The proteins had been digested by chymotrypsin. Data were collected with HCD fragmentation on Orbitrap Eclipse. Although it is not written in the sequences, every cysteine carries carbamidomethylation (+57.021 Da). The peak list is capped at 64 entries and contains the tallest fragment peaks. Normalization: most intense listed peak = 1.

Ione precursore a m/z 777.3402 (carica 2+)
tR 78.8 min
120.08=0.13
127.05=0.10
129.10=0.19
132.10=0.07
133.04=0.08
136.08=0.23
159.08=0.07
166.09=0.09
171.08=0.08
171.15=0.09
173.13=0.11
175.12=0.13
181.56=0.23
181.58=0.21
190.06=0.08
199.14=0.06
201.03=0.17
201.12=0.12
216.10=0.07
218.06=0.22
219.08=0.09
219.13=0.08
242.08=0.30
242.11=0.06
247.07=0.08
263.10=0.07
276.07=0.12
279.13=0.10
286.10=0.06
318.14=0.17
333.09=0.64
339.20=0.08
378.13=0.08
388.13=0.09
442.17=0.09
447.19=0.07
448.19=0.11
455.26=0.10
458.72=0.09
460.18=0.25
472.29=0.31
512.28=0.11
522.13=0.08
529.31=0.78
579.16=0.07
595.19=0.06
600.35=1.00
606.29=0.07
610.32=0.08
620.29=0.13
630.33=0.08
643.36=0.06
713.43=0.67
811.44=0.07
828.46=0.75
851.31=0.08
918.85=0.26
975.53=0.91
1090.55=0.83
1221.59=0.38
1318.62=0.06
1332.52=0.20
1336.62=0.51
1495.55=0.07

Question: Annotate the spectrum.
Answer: y1 175.12 | y4 472.29 | y5 529.31 | y6 600.35 | y7 713.43 | y8 828.46 | y9 975.53 | y10 1090.55 | y11 1221.59 | y12 1336.62 | b2 218.06 | b3 333.09 | b5 579.16 | y4-NH3 455.26 | y5-NH3 512.28 | y8-NH3 811.44 | y12-H2O 1318.62 | a2 190.06 | internal-SI-CO 173.13 | internal-SI 201.12 | internal-DM-CO 219.08 | internal-GPS 242.11 | internal-DM 247.07 | internal-DF 263.10 | internal-CD 276.07 | internal-IAGP 339.20 | internal-CDMD 522.13 | imm(F) 120.08 | imm(C(cam)) 133.04

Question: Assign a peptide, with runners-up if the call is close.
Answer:
#1 GCDMDFDIAGPSIR - 99%

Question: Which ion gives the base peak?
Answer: At m/z 600.35: y6, corresponding to the last 6 residues (AGPSIR), charge 1+.

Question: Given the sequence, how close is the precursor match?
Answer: Calculated m/z 777.3398 implies an error of +0.5 ppm.